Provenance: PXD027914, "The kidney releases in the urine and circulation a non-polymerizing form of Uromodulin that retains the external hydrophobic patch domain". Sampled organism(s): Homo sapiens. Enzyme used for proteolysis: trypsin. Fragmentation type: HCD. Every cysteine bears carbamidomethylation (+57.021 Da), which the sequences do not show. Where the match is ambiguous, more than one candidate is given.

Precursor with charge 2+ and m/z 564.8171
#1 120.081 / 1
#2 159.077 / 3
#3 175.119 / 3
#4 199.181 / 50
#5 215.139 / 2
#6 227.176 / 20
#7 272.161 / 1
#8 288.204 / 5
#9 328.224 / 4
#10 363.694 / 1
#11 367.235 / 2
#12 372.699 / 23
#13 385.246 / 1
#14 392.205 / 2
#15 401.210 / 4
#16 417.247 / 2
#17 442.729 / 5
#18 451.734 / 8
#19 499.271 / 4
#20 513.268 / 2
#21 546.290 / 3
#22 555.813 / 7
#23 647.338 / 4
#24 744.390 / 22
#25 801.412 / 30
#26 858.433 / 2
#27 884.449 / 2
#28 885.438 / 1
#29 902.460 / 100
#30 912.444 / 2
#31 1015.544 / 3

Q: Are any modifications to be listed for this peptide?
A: No, nothing to report.

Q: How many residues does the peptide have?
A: Number of residues: 10.

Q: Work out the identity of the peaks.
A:
int. TG: 159.077
y1: 175.119
a2: 199.181
int. IT: 215.139
b2: 227.176
int. ITG: 272.161
y2: 288.204
b3: 328.224
y6-H2O++: 363.694
b4-H2O: 367.235
y6++: 372.699
b4: 385.246
y7-H2O++: 392.205
y7++: 401.210
y3: 417.247
y8-H2O++: 442.729
y8++: 451.734
y9-H2O++: 499.271
y4: 546.290
prec-H2O++: 555.813
y5: 647.338
y6: 744.390
y7: 801.412
y8-H2O: 884.449
y8-NH3: 885.438
y8: 902.460
y9: 1015.544

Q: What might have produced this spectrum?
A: LITGPTEEIR (99%)

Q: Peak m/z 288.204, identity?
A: m/z: 288.204 | Ion: y2 | Description: the last 2 residues (IR), charge 1+

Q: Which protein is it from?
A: Napsin-A (NAPSA, O96009), residues 288 to 297.

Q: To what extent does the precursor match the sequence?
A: theoretical_mz=564.8166; error=+0.9 ppm.